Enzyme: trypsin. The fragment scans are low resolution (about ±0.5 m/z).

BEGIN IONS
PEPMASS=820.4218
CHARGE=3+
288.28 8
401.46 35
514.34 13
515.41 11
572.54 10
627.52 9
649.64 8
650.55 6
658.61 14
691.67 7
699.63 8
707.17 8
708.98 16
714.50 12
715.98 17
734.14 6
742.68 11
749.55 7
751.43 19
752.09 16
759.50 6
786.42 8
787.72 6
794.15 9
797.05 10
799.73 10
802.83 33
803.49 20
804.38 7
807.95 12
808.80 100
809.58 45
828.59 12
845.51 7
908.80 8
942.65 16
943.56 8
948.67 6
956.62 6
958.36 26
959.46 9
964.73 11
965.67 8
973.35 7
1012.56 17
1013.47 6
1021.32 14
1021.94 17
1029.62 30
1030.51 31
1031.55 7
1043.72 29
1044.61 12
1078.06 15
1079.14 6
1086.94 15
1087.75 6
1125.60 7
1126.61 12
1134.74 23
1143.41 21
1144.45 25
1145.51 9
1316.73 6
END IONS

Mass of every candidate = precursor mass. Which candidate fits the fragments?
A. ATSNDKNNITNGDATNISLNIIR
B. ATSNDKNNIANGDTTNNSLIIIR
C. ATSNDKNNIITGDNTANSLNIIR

It's B: ATSNDKNNIANGDTTNNSLIIIR. b and y ions matched: 17 for A, 24 for B and 13 for C.

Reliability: 99%
Matched peaks: y2 288.28; y3 401.46; y4 514.34; b11(2+) 572.54; y5 627.52; b13(2+) 658.61; y13-H2O(2+) 707.17; b14(2+) 708.98; y6 714.50; y13(2+) 715.98; y14-H2O(2+) 742.68; y14(2+) 751.43; b15(2+) 759.50; y22(3+) 797.05; y7 828.59; b8 845.51; y8 942.65; y8 13C 943.56; b9 958.36; b9 13C 959.46; b19-H2O(2+) 964.73; b19(2+) 973.35; b10-NH3 1012.56; b10-NH3 13C 1013.47; b20-H2O(2+) 1021.32; b10 1029.62; y9 or y19(2+) 1043.72; b21(2+) 1086.94; b11-H2O 1125.60; y10-H2O or b11-NH3 1126.61; b22(2+) or b11 1143.41; y21(2+) or y10 1144.45; y12 1316.73